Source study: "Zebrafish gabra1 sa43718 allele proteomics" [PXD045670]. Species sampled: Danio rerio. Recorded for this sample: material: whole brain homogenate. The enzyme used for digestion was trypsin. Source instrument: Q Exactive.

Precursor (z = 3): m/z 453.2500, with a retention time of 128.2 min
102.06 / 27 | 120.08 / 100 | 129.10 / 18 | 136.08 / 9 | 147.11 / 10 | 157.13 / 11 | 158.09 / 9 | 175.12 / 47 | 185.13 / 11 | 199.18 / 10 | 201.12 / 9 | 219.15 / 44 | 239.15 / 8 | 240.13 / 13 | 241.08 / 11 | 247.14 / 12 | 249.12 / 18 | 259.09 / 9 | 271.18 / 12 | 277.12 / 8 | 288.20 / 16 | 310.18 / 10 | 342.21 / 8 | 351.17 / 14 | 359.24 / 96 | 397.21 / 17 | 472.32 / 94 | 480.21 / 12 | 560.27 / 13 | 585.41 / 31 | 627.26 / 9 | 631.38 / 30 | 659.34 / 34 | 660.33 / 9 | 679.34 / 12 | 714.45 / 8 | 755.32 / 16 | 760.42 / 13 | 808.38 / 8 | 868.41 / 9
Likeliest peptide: QKEEEELIALR
Certainty: 99%
Close rivals: nothing close
PTMs: none; Monoisotopic mass: 1356.7249 Da; Source protein: Troponin T type 3a (Skeletal, fast) isoform X1 (tnnt3a, A0AC58IVY9); Organism: Danio rerio; Measured neutral mass: 1356.728 Da
Fragment ions:
- b2-H2O^2, 120.08
- y3, 359.24
- y4, 472.32
- y1, 175.12
- y5, 585.41
- imm(E), 102.06
- b4-H2O^2, 249.12
- b6-H2O, 755.32
- y2, 288.20
- b2-NH3, 240.13
- y2-NH3, 271.18
- internal IA-CO, 157.13
- internal IA, 185.13
- internal EE-H2O, 241.08
- b7-H2O, 868.41
- y1-NH3, 158.09
- internal EE, 259.09
- b5-NH3, 627.26
- b2-H2O, 239.15
- y6, 714.45
- y3-NH3, 342.21